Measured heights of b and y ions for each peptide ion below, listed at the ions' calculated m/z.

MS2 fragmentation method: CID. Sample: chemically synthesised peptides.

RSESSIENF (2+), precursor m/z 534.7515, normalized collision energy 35
166.086	21	y1
244.140	8	b2
280.129	45	y2
330.669	3	b6++
373.183	8	b3
395.190	21	b7++
409.172	39	y3
452.212	30	b8++
460.215	12	b4
522.256	7	y4
547.247	15	b5
609.288	4	y5
660.331	100	b6
696.320	5	y6
789.374	100	b7
903.417	59	b8

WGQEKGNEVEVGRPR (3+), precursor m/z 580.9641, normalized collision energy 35
175.119	3	y1
214.640	1	y3++
243.151	3	y4++
244.108	7	b2
272.172	8	y2
292.685	34	y5++
315.156	6	b5++
343.666	3	b6++
357.206	7	y6++
372.167	14	b3
400.688	4	b7++
406.741	69	y7++
428.273	7	y3
465.209	6	b8++
471.262	7	y8++
485.294	15	y4
501.209	25	b4
514.743	13	b9++
528.283	14	y9++
556.794	100	y10++
584.363	4	y5
620.841	96	y11++
628.799	4	b11++
629.304	6	b5
657.310	7	b12++
685.363	85	y12++
686.326	24	b6
713.405	11	y6
735.360	7	b13++
749.392	41	y13++
777.903	80	y14++
783.887	56	b14++
800.369	4	b7
812.474	8	y7
929.411	14	b8
941.516	4	y8
1028.480	3	b9
1157.522	4	b10

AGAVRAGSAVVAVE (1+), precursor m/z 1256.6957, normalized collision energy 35
455.272	10	b5
526.310	4	b6
583.331	3	b7
670.363	5	b8
741.400	7	b9
840.469	21	b10
939.537	12	b11
958.532	7	y10
1010.574	45	b12
1057.600	5	y11
1109.643	100	b13
1128.637	24	y12
1185.659	5	y13

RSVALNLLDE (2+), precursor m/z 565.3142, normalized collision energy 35
263.087	50	y2
264.169	4	b5++
343.209	4	b3
376.171	15	y3
377.732	19	b7++
414.246	6	b4
434.274	27	b8++
489.255	13	y4
491.788	43	b9++
527.330	29	b5
603.298	17	y5
641.373	22	b6
716.383	6	y6
754.457	47	b7
787.420	4	y7
867.541	100	b8
973.520	1	y9
982.568	31	b9

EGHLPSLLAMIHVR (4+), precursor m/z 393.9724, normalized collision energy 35
280.502	18	y7+++
318.197	2	y8+++
328.189	4	y5++
363.708	35	y6++
367.695	2	b7++
379.558	2	y10+++
411.246	2	y3
420.250	100	y7++
476.792	20	y8++

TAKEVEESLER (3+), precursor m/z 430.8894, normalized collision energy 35
173.092	18	b2
175.119	24	y1
209.126	5	y3++
215.618	4	b4++
252.642	13	y4++
265.153	5	b5++
301.187	2	b3
304.162	36	y2
317.164	13	y5++
329.674	38	b6++
381.685	4	y6++
394.195	47	b7++
417.246	42	y3
437.711	5	b8++
494.253	5	b9++
504.278	56	y4
529.298	11	b5
558.775	5	b10++
559.788	100	y9++
595.307	11	y10++
633.320	33	y5
658.341	18	b6
787.383	7	b7
874.415	4	b8

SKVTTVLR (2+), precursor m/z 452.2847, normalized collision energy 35
175.119	5	y1
216.134	40	b2
288.203	4	y2
315.203	24	b3
387.271	5	y3
408.769	7	y7++
416.250	8	b4
488.319	11	y4
517.298	2	b5
589.367	71	y5
616.366	2	b6
688.435	100	y6
729.451	3	b7